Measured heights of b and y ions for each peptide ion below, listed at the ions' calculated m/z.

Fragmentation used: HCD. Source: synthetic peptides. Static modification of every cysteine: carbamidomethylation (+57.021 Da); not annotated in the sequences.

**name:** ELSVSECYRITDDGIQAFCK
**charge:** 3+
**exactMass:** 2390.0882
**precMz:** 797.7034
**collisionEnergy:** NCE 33
ProductMz	Relative	Annotation
147.113	189	y1
243.134	273	b2
307.143	662	y2
330.166	84	b3
454.212	379	y3
525.249	315	y4
653.308	179	y5
712.354	84	y12++
766.392	63	y6
793.885	95	y13++
823.413	263	y7
873.901	210	y14++
938.440	463	y8
981.938	999	y16++
1031.472	105	y17++
1053.467	95	y9
1074.988	599	y18++
1124.504	32	b9
1154.515	32	y10

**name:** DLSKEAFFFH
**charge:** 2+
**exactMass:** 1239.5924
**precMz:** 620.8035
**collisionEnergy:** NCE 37
ProductMz	Relative	Annotation
156.077	999	y1
229.118	120	b2
303.145	290	y2
316.150	30	b3
444.245	10	b4
450.214	110	y3
463.232	30	y7++
506.748	30	y8++
563.290	40	y9++
573.288	50	b5
597.282	60	y4
644.325	30	b6
668.319	80	y5
791.393	30	b7
797.362	80	y6
925.457	20	y7
938.462	10	b8
1012.489	40	y8

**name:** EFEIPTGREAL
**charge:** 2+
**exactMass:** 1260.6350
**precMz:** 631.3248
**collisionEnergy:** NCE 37
ProductMz	Relative	Annotation
132.102	30	y1
277.118	170	b2
372.206	50	y7++
406.161	130	b3
545.304	40	y5
646.352	70	y6
743.405	999	y7
856.489	100	y8
985.531	90	y9

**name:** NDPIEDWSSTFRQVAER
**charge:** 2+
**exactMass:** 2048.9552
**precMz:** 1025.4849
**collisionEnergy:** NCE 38
ProductMz	Relative	Annotation
175.119	290	y1
230.077	60	b2
304.162	10	y2
327.130	140	b3
375.199	50	y3
474.267	20	y4
547.291	10	y9++
590.807	10	y10++
602.326	50	y5
683.847	589	y11++
741.360	110	y12++
910.950	999	y15++

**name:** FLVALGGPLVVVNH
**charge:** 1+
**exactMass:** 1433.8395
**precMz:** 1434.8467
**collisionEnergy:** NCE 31
ProductMz	Relative	Annotation
156.077	400	y1
261.160	210	b2
270.120	420	y2
360.228	440	b3
369.188	470	y3
431.265	529	b4
468.257	649	y4
544.349	260	b5
567.325	290	y5
658.392	639	b7
755.445	410	b8
777.462	589	y7
834.483	390	y8
868.529	999	b9
891.505	669	y9
967.598	639	b10
1004.589	220	y10
1066.666	470	b11
1075.626	310	y11

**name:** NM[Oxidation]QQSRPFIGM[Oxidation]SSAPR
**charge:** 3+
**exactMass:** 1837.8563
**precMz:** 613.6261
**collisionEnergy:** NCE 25
ProductMz	Relative	Annotation
262.086	373	b2
272.172	36	y2
332.658	36	y6++
343.209	36	y3
361.169	60	y7++
381.172	96	b6++
390.144	72	b3
417.711	60	y8++
430.241	84	y4
503.232	108	b8++
517.273	156	y5
518.203	60	b4
539.771	120	y10++
559.774	108	b9++
588.285	48	b10++
617.822	144	y11++
661.338	493	y12++
664.308	60	y6
705.319	12	b12++
721.330	301	y7
725.367	530	y13++
761.336	60	b6
789.396	999	y14++
834.414	60	y8
862.914	24	y15++
1005.457	24	b8
1078.535	48	y10
1118.541	24	b9

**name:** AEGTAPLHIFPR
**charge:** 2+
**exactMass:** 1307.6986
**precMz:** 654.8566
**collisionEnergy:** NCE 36
ProductMz	Relative	Annotation
175.119	120	y1
201.087	260	b2
258.108	80	b3
272.172	180	y2
359.156	70	b4
391.737	40	y6++
419.240	260	y3
430.193	20	b5
440.264	220	y7++
475.782	70	y8++
532.324	290	y4
554.817	40	y10++
619.338	20	y11++
669.383	290	y5
777.389	40	b8
782.467	120	y6
879.520	999	y7
890.473	20	b9
950.557	220	y8
1051.605	40	y9
1108.626	260	y10

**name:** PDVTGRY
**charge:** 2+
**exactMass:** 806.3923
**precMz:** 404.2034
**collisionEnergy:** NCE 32
ProductMz	Relative	Annotation
182.081	70	y1
213.087	410	b2
312.155	40	b3
338.182	10	y2
395.204	110	y3
496.251	380	y4
595.320	589	y5
710.347	999	y6

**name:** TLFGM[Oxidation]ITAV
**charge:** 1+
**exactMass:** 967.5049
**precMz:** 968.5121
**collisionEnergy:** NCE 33
ProductMz	Relative	Annotation
189.123	86	y2
215.139	999	b2
362.207	143	b3
403.255	71	y4
419.229	457	b4
566.264	885	b5
679.348	157	b6
780.396	71	b7
851.433	43	b8

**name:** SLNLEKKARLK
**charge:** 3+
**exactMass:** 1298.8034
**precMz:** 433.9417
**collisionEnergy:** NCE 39
ProductMz	Relative	Annotation
147.113	80	y1
201.123	170	b2
260.197	50	y2
308.219	40	y5++
315.166	40	b3
372.266	160	y6++
416.298	110	y3
436.787	80	y7++
487.335	729	y4
493.329	180	y8++
550.351	300	y9++
606.893	40	y10++
615.430	999	y5
743.525	669	y6
872.568	619	y7
985.652	70	y8

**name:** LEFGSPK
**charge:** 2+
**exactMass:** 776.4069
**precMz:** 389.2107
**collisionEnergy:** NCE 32
ProductMz	Relative	Annotation
147.113	200	y1
243.134	230	b2
244.166	999	y2
331.198	150	y3
388.219	130	y4
535.287	599	y5
664.330	270	y6

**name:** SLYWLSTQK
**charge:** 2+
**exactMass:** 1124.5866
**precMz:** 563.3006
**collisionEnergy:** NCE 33
ProductMz	Relative	Annotation
147.113	100	y1
201.123	519	b2
275.171	130	y2
364.187	180	b3
376.219	260	y3
381.711	20	y6++
463.251	809	y4
550.266	80	b4
576.335	999	y5
663.350	20	b5
762.414	939	y6
925.478	799	y7